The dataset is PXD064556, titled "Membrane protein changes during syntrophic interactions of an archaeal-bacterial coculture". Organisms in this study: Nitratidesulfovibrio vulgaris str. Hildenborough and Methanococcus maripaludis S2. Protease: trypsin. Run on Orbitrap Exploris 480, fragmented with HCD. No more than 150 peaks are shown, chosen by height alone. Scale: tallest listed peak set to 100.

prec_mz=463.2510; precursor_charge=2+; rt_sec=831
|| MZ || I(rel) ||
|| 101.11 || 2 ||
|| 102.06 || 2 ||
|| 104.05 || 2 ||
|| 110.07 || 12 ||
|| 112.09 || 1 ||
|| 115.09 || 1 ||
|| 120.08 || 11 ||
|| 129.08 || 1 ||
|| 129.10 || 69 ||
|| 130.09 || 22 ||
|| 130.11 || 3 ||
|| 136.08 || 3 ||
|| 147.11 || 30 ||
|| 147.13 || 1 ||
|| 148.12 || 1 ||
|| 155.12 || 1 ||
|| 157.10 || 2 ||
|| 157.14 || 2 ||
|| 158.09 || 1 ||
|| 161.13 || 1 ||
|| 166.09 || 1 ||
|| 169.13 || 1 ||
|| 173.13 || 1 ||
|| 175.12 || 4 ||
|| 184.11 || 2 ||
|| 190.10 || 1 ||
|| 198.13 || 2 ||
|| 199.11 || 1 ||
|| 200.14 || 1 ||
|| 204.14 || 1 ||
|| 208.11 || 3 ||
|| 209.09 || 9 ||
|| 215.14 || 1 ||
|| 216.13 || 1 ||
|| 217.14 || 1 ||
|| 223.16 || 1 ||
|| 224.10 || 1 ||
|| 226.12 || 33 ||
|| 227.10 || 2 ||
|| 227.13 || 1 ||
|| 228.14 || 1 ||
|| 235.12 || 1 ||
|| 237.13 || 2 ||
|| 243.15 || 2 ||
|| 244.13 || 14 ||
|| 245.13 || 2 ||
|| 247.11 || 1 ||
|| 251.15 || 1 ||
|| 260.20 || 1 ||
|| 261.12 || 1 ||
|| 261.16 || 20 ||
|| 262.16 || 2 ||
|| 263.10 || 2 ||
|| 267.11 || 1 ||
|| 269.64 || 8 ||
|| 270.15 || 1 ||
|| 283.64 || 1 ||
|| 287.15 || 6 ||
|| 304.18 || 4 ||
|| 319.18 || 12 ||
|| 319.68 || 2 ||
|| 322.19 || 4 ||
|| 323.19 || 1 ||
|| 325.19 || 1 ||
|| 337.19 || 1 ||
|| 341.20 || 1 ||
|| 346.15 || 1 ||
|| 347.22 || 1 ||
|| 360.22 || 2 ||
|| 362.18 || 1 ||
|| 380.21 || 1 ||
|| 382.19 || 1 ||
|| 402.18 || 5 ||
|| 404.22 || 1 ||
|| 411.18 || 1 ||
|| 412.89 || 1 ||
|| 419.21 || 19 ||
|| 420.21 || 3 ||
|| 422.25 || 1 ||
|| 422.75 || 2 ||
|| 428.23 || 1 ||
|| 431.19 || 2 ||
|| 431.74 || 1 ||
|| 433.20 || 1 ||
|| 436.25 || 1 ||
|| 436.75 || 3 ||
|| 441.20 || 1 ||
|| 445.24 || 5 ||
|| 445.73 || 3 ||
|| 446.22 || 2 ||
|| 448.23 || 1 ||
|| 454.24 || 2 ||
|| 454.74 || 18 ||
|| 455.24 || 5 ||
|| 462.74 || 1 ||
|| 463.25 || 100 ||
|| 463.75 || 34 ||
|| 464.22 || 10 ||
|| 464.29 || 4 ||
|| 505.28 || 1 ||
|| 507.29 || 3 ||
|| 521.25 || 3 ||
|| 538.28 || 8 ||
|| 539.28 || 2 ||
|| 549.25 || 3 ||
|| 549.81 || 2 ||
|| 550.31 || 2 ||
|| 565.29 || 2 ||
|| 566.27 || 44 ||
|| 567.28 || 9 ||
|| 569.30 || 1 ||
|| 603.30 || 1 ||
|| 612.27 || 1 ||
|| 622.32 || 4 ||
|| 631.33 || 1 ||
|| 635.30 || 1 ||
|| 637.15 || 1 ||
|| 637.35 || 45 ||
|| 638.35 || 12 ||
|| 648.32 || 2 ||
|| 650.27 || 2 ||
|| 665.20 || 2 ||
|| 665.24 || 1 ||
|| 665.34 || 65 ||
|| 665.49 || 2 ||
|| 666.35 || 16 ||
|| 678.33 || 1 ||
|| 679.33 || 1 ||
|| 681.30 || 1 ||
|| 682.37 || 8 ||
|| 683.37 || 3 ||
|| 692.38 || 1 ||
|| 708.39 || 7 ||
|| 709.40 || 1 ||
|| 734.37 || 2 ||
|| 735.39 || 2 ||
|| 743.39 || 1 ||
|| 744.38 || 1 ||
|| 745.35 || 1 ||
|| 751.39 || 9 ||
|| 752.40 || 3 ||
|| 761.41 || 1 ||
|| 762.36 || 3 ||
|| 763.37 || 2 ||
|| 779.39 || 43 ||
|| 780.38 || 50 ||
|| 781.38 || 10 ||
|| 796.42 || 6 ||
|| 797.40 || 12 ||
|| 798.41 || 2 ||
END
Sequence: FRDFVNK
ID confidence: 99%
Modifications: none | Chemical formula: C43H64N12O11 | Precursor mass error: +6.1 ppm | Bonds covered: 5 of 6 | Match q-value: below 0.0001 | Protein's organism: Nitratidesulfovibrio vulgaris | Order not shown by the fragments: F1-R2
Marked peaks: prec++ at 463.25, y1-H2O+ at 129.10, b5+ at 665.34, a5+ at 637.35, b4+ at 566.27, b6+ at 779.39, prec++ 13C at 463.75, y1+ at 147.11, y1-NH3+ at 130.09, y2+ at 261.16, b3+ at 419.21, prec-NH3++ at 454.74, b5+ 13C at 666.35, y2-NH3+ at 244.13, a5+ 13C at 638.35, imm(F) at 120.08, a6+ at 751.39, b4+ 13C at 567.28, a4+ at 538.28, b2-NH3+ at 287.15, prec-NH3++ 13C at 455.24, b3-NH3+ at 402.18, y5+ at 622.32, b2+ at 304.18, b4-NH3+ at 549.25, y4+ at 507.29, b6-NH3+ at 762.36, y1-H2O+ 13C at 130.11, a6+ 13C at 752.40, b3+ 13C at 420.21, y2-H2O+ at 243.15, imm(K) at 101.11, y2-NH3+ 13C at 245.13, a4+ 13C at 539.28, y2+ 13C at 262.16, y3+ at 360.22, prec-H2O++ at 454.24, internal DF at 263.10, y1+ 13C at 148.12, b4++ at 283.64, imm(R-NH3) at 112.09